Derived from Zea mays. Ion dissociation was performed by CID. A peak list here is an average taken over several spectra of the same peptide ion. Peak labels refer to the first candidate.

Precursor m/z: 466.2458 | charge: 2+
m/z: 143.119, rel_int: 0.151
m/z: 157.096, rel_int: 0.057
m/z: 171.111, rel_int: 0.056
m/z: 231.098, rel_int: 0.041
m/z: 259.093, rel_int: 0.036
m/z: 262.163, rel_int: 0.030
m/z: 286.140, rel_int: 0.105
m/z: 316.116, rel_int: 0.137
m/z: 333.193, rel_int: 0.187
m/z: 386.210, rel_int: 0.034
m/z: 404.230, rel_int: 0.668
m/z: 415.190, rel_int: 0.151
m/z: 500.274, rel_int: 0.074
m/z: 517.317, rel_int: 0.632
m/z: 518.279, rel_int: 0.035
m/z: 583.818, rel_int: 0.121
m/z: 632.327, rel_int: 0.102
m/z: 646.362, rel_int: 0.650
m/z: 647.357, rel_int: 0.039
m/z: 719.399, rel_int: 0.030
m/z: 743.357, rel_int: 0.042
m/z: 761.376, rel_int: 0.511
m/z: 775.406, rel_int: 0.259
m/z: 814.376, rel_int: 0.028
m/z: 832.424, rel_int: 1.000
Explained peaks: 333.19 (y3 +ASR) | 404.23 (y4 +A) | 517.32 (y5 +I) | 646.36 (y6 +E) | 775.41 (y7 +E) | 832.42 (y8 +G) | 157.10 (b2 +VG) | 286.14 (b3 +E) | 415.19 (b4 +E) | 231.10 (internal-EE-CO) | 259.09 (internal-EE) | 316.12 (internal-GEE) | 647.36 (y6+i)
Candidate: VGEEIAASR
Est. probability: 0.99
Next best: n/a
Formula: C38H66N12O15
Calculated monoisotopic mass: 930.4771 Da
Cleavages seen: 6 of 8